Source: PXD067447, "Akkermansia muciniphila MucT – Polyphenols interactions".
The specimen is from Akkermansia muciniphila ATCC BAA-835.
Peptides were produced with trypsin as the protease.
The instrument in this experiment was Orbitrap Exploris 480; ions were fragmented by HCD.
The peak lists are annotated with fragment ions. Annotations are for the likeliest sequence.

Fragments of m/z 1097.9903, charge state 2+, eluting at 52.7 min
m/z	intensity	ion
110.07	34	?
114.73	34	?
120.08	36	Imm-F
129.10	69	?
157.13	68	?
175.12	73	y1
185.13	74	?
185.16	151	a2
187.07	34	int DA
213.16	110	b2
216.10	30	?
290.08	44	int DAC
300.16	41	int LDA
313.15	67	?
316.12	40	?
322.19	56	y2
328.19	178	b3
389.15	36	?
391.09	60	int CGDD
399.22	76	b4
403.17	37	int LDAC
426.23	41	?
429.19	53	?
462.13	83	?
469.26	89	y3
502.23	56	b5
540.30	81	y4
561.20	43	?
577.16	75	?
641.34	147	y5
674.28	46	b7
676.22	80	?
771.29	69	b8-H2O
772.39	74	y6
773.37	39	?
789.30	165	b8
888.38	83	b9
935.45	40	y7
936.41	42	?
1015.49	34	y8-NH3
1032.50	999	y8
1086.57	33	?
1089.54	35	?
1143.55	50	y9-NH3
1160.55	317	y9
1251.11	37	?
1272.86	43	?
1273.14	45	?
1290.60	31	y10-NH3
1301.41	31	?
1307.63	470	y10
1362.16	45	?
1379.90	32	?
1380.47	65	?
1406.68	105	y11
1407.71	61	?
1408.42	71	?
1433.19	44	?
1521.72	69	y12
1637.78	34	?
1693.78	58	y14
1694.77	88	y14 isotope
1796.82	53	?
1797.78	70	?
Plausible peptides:
1. VLDACGDDVFQPYMTAFFR (probable)
Mods: none; Backbone bonds with an ion: 16 of 18; Measured neutral mass: 2193.966 Da